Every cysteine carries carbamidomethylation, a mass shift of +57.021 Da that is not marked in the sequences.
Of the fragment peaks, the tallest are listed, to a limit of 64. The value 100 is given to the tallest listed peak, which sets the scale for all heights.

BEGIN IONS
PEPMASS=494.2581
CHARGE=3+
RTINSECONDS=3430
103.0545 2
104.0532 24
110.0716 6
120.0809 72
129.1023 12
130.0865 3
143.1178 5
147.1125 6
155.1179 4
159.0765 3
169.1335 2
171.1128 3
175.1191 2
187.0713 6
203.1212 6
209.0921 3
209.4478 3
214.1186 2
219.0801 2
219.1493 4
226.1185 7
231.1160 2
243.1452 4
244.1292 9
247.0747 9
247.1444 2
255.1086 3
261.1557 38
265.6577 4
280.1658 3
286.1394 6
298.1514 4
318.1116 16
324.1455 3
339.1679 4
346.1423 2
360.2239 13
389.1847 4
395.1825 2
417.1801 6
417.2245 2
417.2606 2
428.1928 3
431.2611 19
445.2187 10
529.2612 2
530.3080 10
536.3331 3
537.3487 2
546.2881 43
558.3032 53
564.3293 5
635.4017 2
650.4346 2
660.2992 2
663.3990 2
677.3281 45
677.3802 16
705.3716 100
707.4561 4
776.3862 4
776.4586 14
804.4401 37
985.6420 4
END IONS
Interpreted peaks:
- 104.0532: immonium M
- 120.0809: immonium F
- 129.1023: y(1)-H2O
- 130.0865: y(1)-NH3
- 143.1178: int. AV-CO
- 147.1125: y(1)
- 159.0765: int. DA-CO
- 171.1128: int. AV
- 187.0713: int. DA
- 203.1212: int. VM-CO
- 214.1186: int. VN
- 219.0801: int. MD-CO
- 219.1493: int. FV-CO
- 231.1160: int. VM
- 243.1452: y(2)-H2O
- 244.1292: y(2)-NH3
- 247.0747: int. MD
- 247.1444: int. FV
- 261.1557: y(2)
- 286.1394: int. DAV
- 298.1514: b(2)
- 318.1116: int. MDA
- 339.1679: y(6)^2+
- 346.1423: int. VMD
- 360.2239: y(3)
- 417.1801: int. VMDA
- 417.2245: a(3)
- 417.2606: int. RFL
- 428.1928: b(3)-NH3
- 431.2611: y(4)
- 445.2187: b(3)
- 529.2612: y(5)-NH3
- 530.3080: a(4)
- 546.2881: y(5)
- 558.3032: b(4)
- 564.3293: int. RFLF
- 660.2992: y(6)-NH3
- 677.3281: y(6)
- 677.3802: a(5)
- 705.3716: b(5)
- 804.4401: b(6)
Candidate: [Delta:H(2)C(2)]-DRFLFVMDAVNK
Confidence in the match: 80%
Next best: something unlisted, probability 20%

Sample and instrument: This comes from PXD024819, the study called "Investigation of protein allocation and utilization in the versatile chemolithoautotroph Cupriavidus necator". Derived from Cupriavidus necator H16. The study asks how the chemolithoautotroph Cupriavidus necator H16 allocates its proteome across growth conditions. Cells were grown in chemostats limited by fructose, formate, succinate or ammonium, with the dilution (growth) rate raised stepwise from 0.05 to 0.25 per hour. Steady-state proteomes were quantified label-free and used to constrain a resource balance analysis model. Sample details: strain: H16 (DSM 428); genome: GCA_000009285.2; material: whole cells; setting: chemostat steady state; medium: minimal medium, ammonium limitation (fructose carbon source); dilution rate: 0.20 per hour. Digestion of the proteins employed trypsin. Acquired on Q Exactive HF with HCD.